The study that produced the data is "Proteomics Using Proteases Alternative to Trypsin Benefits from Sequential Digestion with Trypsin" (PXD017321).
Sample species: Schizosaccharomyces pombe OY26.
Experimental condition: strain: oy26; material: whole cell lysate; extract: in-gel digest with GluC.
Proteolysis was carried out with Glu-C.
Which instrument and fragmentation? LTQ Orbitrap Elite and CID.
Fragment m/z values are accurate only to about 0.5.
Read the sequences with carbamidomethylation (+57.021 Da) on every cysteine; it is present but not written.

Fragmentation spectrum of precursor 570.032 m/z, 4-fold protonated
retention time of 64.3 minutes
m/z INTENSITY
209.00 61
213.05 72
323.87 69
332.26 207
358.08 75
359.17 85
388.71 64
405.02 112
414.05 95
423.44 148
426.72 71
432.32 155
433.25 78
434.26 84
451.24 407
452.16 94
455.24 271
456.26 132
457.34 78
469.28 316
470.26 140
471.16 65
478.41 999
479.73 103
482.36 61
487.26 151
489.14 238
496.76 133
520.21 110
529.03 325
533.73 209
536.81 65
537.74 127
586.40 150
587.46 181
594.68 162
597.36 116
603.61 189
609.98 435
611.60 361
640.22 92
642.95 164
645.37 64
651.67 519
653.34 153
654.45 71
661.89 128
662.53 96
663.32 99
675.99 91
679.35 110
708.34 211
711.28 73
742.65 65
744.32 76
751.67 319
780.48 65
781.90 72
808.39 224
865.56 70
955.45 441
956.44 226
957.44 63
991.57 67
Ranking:
1. NKAHPDISLNMTPNFKPSHE | 99%
Molecular formula: C99H153N29O31S
Calculated monoisotopic mass: 2276.1008 Da
Share of listed intensity explained: 58%
Bond coverage: 12 of 19
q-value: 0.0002
Source protein: Multifunctional protein ura1 (ura1, Q09794)
Location: 1905-1924
Protein's organism: Schizosaccharomyces pombe
Assignments: 332.26 is b6²⁺ | 388.71 is b7²⁺ | 432.32 is b8²⁺ | 434.26 is b4-NH3 | 451.24 is b4 | 452.16 is b4 isotope | 469.28 is y4 | 478.41 is y8²⁺ | 529.03 is y9²⁺ | 536.81 is b10-H2O²⁺ | 594.68 is y10²⁺ | 597.36 is y5 | 609.98 is y16³⁺ | 611.60 is b11²⁺ | 645.37 is b6-H2O | 651.67 is y11²⁺ | 661.89 is b12²⁺ | 663.32 is b6 | 708.34 is y12²⁺ | 744.32 is y6 | 751.67 is y13²⁺ | 808.39 is y14²⁺ | 865.56 is y15²⁺ | 955.45 is y8 | 956.44 is y8 isotope